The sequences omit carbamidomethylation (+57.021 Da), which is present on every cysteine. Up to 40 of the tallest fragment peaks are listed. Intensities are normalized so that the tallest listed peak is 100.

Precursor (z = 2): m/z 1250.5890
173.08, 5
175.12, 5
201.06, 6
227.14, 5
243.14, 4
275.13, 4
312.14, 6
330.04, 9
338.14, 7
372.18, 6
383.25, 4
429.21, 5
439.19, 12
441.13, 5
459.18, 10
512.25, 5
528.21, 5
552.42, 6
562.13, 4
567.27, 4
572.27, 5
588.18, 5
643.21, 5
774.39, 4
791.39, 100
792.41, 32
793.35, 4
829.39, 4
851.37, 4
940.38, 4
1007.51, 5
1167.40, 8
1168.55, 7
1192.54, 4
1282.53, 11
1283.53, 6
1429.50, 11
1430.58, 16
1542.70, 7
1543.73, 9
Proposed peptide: LSLEEAEWLFDCTDPAAITYR (firm, 99%)
Mods: only the fixed ones
Chemical formula: C112H166N26O37S
Mass error: +0.3 ppm
Protein match: PfkB (Tery_2734, Q111A6)
Location: 200-220
Precursor neutral mass: 2499.163 Da
Order not fixed by the main ion series: L1-S2, L3-E5, E7-W8, T13-D14, P15-A17
Assigned peaks: 175.12 (y1), 338.14 (y2), 439.19 (y3), 552.42 (y4), 791.39 (y7), 1007.51 (y9), 1167.40 (y10), 1282.53 (y11), 1429.50 (y12), 1542.70 (y13), 201.06 (b2), 572.27 (b5), 643.21 (b6), 774.39 (y7-NH3), 940.38 (b8-H2O), 173.08 (a2), 792.41 (y7 iso1), 1168.55 (y10 iso1), 1283.53 (y11 iso1)

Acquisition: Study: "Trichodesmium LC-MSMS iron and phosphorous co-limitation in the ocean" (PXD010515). The sample was obtained from Trichodesmium erythraeum IMS101. Sample details: strain: IMS101. Digestion protease: trypsin. Mass spectrometer: Orbitrap Fusion. The fragment scans are low resolution (about ±0.5 m/z).